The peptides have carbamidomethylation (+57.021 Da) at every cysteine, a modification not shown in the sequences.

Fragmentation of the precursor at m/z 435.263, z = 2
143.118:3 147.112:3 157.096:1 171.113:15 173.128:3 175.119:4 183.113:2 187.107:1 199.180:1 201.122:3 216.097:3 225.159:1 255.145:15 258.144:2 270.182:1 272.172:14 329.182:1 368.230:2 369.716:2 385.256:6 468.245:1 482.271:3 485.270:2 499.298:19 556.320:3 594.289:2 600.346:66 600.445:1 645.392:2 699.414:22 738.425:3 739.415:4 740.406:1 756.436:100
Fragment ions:
y1 +R: 175.119
y2 +P: 272.172
y3 +L: 385.256
y4 +N: 499.298
y5 +T: 600.346
y6 +V: 699.414
y7 +G: 756.436
b2 +IG: 171.113
b3 +V: 270.182
b5 +TN: 485.270
y2-NH3: 255.145
y3-NH3: 368.230
y4-NH3: 482.271
y7-H2O: 738.425
y7-NH3: 739.415
y7-H2O++: 369.716
b5-NH3: 468.245
a2: 143.118
GV internal: 157.096
VT-CO internal: 173.128
VT-H2O internal: 183.113
VT internal: 201.122
TN internal: 216.097
GVT internal: 258.144
TNL internal: 329.182
First choice: IGVTNLPR (very strong, 99%)
Elemental formula: C38H68N12O11
Share of listed intensity explained: 95%
Cleavages seen: 7 of 7
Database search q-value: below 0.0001
Protein: Isoleucine--tRNA ligase (ileS, Q6MKX0)
Position in protein: 1049-1056
Species: Bdellovibrio bacteriovorus
Measured neutral mass: 868.511 Da
Order not fixed by the main ion series: none

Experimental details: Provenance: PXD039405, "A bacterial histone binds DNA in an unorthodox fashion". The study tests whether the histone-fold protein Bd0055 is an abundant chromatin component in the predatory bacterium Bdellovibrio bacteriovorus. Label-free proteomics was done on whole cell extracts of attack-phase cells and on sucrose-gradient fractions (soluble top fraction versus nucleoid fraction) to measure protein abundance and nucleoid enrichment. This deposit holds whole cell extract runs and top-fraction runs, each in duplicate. Experimental condition: organism: Bdellovibrio bacteriovorus; material: cells; extract: whole cell extract; method: Q Exactive, HCD, 120 min gradient. The protein sample was treated with trypsin for digestion. MS/MS fragmentation: HCD.